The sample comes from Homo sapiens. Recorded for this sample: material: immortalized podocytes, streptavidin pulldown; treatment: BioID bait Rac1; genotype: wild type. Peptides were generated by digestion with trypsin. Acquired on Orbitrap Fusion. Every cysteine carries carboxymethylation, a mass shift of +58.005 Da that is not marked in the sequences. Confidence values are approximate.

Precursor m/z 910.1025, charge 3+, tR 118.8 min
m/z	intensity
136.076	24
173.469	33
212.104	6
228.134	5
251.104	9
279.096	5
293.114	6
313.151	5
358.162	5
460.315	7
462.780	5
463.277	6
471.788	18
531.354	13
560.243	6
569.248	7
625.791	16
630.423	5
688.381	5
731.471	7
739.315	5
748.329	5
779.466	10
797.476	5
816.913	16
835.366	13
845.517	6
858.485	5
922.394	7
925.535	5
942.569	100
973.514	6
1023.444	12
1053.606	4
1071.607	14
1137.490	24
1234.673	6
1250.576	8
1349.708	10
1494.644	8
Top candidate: AAYDREESTNLEDYEPNTVASLLK
Chance of being right: 99%
Chemical formula: C117H182N30O45 | Calculated mass: 2727.2875 Da | Mass error: -0.7 ppm | Bond coverage: 14 of 23 | Taxon: Homo sapiens | Neutral mass: 2727.286 Da | Order taken from the database: A1-E7, S21-K24
Peak labels:
- Imm-Y, 136.076
- internal PN, 212.104
- internal NL, 228.134
- internal YE, 293.114
- internal PNT, 313.151
- internal LED, 358.162
- y4, 460.315
- y9-H2O^2, 462.780
- y9-NH3^2, 463.277
- y9^2, 471.788
- y5, 531.354
- b5-NH3, 560.243
- b10^2, 569.248
- b11^2, 625.791
- y6, 630.423
- y7, 731.471
- b13-NH3^2, 739.315
- b7, 835.366
- y8, 845.517
- b8, 922.394
- y9-NH3, 925.535
- y9, 942.569
- b9, 1023.444
- y10-H2O, 1053.606
- y10, 1071.607
- b10, 1137.490
- y11, 1234.673
- b11, 1250.576
- y12, 1349.708
- b13, 1494.644